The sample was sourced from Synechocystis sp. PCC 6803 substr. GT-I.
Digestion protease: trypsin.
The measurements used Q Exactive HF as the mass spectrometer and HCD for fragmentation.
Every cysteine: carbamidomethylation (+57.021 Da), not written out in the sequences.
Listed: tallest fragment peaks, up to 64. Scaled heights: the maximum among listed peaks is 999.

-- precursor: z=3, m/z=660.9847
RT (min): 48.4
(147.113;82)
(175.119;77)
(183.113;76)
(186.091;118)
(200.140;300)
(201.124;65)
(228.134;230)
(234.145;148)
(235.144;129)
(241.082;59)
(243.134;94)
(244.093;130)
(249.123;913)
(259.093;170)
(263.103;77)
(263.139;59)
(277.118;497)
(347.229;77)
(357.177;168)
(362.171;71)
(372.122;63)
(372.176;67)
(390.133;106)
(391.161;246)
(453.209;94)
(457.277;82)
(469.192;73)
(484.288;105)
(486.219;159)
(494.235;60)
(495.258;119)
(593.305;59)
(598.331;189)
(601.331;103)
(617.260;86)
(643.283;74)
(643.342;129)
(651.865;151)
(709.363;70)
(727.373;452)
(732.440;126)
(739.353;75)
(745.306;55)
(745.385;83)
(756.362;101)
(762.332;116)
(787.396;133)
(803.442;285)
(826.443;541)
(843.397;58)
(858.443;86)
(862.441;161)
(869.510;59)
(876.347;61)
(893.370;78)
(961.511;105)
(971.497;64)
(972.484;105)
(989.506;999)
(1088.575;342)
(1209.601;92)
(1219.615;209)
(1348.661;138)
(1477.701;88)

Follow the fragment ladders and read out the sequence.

The 3+ precursor at m/z 660.9847 corresponds to a neutral mass of 1979.932 Da.

The y-ion series, read from the C-terminus, with a start of 19.018 (water plus a proton):
y1 147.113: +128.095 = K
y2 234.145: +87.032 = S
y3 347.229: +113.084 = L/I
y4 484.288: +137.059 = H
y5 598.331: +114.043 = N
y6 727.373: +129.042 = E
y7 826.443: +99.070 = V
y8 989.506: +163.063 = Y
y9 1088.575: +99.069 = V
y10 1219.615: +131.040 = M
y11 1348.661: +129.046 = E
y12 1477.701: +129.040 = E
Interval from the last y ion to the full peptide (MH+): 503.24 = a gap that this step does not resolve

Starting from a proton (1.007), the b series reads from the N-terminus:
b2 277.118: +276.111 = a gap that fits E + F (order open)
b3 391.161: +114.043 = N
b? 762.332: +371.171 = a gap that this step does not resolve
b? 893.370: +131.038 = M

Across the two ladders, b 391.161 to the complement of y 1477.701: 113.08 = L/I

Sequence with mass gaps: [276.111]NLEEMVYVENHLSK. Leu and Ile weigh the same, so both are written L.

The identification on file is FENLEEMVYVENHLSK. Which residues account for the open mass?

276.111 Da is FE, whose residues add up to 276.111.
Peptide mass: 1979.930 Da (calculated).

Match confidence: very high
Annotated peaks:
mz,ion
147.113,y1+
183.113,int. LS-H2O
200.140,int. NL-CO
201.124,int. LS
228.134,int. NL
234.145,y2+
235.144,int. VY-CO
241.082,int. EE-H2O
243.134,int. LE
244.093,int. EN
249.123,a2+
259.093,int. EE
263.139,int. VY
277.118,b2+
347.229,y3+
357.177,int. ENL
372.122,int. EEM-H2O
372.176,int. LEE
390.133,int. EEM
391.161,b3+
484.288,y4+
486.219,int. ENLE
494.235,int. ENHL
495.258,y8++
598.331,y5+
709.363,y6-H2O+
727.373,y6+
739.353,y12++
745.306,b6-NH3+
762.332,b6+
826.443,y7+
876.347,b7-NH3+
893.370,b7+
971.497,y8-H2O+
972.484,y8-NH3+
989.506,y8+
1088.575,y9+
1219.615,y10+
1348.661,y11+
1477.701,y12+